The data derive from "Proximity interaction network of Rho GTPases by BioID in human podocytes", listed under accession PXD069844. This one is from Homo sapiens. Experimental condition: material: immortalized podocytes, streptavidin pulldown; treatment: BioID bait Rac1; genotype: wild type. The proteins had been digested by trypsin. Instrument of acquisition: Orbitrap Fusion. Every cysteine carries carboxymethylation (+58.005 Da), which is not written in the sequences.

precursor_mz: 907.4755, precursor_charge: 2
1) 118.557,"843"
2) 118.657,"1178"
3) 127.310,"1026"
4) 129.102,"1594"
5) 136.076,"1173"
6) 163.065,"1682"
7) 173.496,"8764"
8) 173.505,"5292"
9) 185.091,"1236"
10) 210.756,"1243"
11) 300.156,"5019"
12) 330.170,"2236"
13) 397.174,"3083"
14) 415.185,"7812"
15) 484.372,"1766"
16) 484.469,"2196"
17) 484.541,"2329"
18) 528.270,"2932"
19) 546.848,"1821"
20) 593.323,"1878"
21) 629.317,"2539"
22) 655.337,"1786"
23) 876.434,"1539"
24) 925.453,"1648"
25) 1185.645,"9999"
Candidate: [Formyl]-SAIDLTPIVVEDKEEK - 0.35
Measured neutral mass: 1812.936 Da
Assignments:
1) 118.557,"843" (unassigned)
2) 118.657,"1178" (unassigned)
3) 127.310,"1026" (unassigned)
4) 129.102,"1594" (y1-H2O)
5) 136.076,"1173" (unassigned)
6) 163.065,"1682" (unassigned)
7) 173.496,"8764" (unassigned)
8) 173.505,"5292" (unassigned)
9) 185.091,"1236" (unassigned)
10) 210.756,"1243" (unassigned)
11) 300.156,"5019" (b3)
12) 330.170,"2236" (DLT internal)
13) 397.174,"3083" (b4-H2O)
14) 415.185,"7812" (b4)
15) 484.372,"1766" (unassigned)
16) 484.469,"2196" (unassigned)
17) 484.541,"2329" (unassigned)
18) 528.270,"2932" (b5)
19) 546.848,"1821" (unassigned)
20) 593.323,"1878" (y10++)
21) 629.317,"2539" (b6)
22) 655.337,"1786" (unassigned)
23) 876.434,"1539" (y7)
24) 925.453,"1648" (unassigned)
25) 1185.645,"9999" (y10)